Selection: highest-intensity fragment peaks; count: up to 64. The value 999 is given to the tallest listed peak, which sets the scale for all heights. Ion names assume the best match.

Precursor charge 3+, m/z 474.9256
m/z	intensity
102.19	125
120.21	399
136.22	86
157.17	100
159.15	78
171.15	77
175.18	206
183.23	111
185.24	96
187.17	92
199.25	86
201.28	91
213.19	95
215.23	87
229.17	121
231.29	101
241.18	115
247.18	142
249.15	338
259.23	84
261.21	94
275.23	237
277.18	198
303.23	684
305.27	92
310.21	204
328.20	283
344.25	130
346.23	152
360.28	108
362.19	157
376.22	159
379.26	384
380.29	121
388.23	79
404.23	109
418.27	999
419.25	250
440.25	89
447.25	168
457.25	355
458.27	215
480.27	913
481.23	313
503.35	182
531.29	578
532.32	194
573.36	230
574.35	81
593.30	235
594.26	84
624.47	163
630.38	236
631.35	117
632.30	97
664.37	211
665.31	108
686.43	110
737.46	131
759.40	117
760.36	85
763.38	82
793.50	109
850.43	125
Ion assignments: 175.18 (y1), 379.26 (y3), 480.27 (y4), 593.30 (y5), 664.37 (y6), 793.50 (y7), 447.25 (y8^2), 303.23 (b2), 418.27 (b3), 531.29 (b4), 630.38 (b5), 759.40 (b6), 157.17 (y1-H2O), 362.19 (y3-NH3), 388.23 (y7-H2O^2), 275.23 (a2), 503.35 (y9^2 or a4), 120.21 (imm F), 136.22 (imm Y), 419.25 (b3 iso1), 481.23 (y4 iso1), 532.32 (b4 iso1), 594.26 (y5 iso1), 631.35 (b5 iso1), 665.31 (y6 iso1)
Peptide: (+26.02)-IYDLVEAITGFR
Probability correct: 0.85
Theoretical neutral mass: 1421.7555 Da
Backbone bonds with an ion: 9 of 11

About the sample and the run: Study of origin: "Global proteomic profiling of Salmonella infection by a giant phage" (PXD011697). Source species: Salmonella phage SPN3US. Digestion protease: trypsin. Spectra were acquired on Orbitrap Fusion Lumos. Expect fragment mass errors of up to 0.5 m/z.